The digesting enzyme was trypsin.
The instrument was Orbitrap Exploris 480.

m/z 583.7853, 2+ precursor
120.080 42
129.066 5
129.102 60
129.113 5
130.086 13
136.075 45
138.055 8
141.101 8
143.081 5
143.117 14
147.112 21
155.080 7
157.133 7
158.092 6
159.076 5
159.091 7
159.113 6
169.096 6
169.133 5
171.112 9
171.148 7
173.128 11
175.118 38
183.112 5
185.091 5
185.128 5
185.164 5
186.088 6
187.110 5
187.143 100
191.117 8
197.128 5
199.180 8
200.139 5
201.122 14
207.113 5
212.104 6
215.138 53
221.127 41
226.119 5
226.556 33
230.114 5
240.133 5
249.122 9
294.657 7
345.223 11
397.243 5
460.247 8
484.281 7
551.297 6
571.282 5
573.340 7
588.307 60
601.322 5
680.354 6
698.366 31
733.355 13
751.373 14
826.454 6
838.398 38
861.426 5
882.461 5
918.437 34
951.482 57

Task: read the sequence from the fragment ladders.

The 2+ precursor at m/z 583.7853 corresponds to a neutral mass of 1165.556 Da.

Series: y; read from: C-terminus; start: water plus a proton (19.018):
y1 175.118: +156.100 = R
y3 345.223: +170.105 = a gap that fits A + V, or G + L/I (order open)
y4 460.247: +115.024 = D
y5 573.340: +113.093 = L/I
y6 733.355: +160.015 = C(+57.02)
y7 861.426: +128.071 = Q
y8 918.437: +57.011 = G
MH+ - last y ion: 248.13 = a gap that fits F + T (order open)

These steps get as far as [248.13 Da]GQC(+57.02)LD[170.105 Da]R, leaving the gaps open. Leu and Ile weigh the same, so both are written L.

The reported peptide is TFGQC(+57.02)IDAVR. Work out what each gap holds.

Gap 248.13 -> TF (248.116)
Gap 170.105 -> AV (170.106)
The peptide's calculated mass is 1165.555 Da.

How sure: 99%
Assigned peaks: 120.08 imm F | 221.13 a2 | 175.12 y1 | 918.44 y8 | 733.36 y6 | 345.22 y3 | 249.12 b2 | 460.25 y4 | 573.34 y5 | 158.09 y1-NH3 | 861.43 y7 | 129.11 imm R